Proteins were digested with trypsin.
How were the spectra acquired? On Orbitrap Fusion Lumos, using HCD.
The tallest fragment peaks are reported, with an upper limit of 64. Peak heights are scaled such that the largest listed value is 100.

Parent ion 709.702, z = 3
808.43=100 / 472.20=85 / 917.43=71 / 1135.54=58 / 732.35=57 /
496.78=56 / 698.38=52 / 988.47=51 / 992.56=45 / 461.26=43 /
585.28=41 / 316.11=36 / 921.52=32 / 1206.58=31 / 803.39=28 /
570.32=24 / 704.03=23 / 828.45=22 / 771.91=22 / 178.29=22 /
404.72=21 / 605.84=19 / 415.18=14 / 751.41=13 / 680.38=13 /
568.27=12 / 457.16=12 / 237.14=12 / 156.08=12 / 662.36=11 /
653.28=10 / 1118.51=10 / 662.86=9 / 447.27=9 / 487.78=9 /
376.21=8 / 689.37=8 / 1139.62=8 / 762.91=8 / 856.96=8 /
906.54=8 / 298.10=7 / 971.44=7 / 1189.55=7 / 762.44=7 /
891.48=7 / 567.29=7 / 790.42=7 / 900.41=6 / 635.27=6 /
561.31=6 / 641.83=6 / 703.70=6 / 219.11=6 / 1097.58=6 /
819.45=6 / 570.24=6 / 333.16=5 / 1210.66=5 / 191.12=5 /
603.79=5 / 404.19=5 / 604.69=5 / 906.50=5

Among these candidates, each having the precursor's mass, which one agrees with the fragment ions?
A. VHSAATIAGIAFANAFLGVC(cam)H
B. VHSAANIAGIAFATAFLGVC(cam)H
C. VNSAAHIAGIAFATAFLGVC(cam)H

Best fit: A

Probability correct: 99%
Assignments: y1 156.08 | internal AF-CO 191.12 | internal AF 219.11 | b2 237.14 | y2-H2O 298.10 | y2 316.11 | internal FAN 333.16 | b8(2+) 376.21 | internal AFAN 404.19 | b9(2+) 404.72 | y3 415.18 | b10(2+) 461.26 | y4 472.20 | b11-H2O(2+) 487.78 | b11(2+) 496.78 | b12-H2O(2+) 561.31 | b6 567.29 | y10(2+) 568.27 | b12(2+) 570.32 | y5 585.28 | y11(2+) 603.79 | b13(2+) 605.84 | b7-H2O 662.36 | b14(2+) 662.86 | b7 680.38 | b15-H2O(2+) 689.37 | b15(2+) 698.38 | parent-H2O(3+) 703.70 | parent-NH3(3+) 704.03 | y6 732.35 | b8 751.41 | b16-H2O(2+) 762.91 | b16(2+) 771.91 | b9-H2O 790.42 | y7 803.39 | b9 808.43 | b17-H2O(2+) 819.45 | b17(2+) 828.45 | b18(2+) 856.96 | y8-NH3 900.41 | b19(2+) 906.50 | y8 917.43 | b10 921.52 | y9-NH3 971.44 | y9 988.47 | b11 992.56 | y10-NH3 1118.51 | y10 1135.54 | b12 1139.62 | y11-NH3 1189.55 | y11 1206.58 | b13 1210.66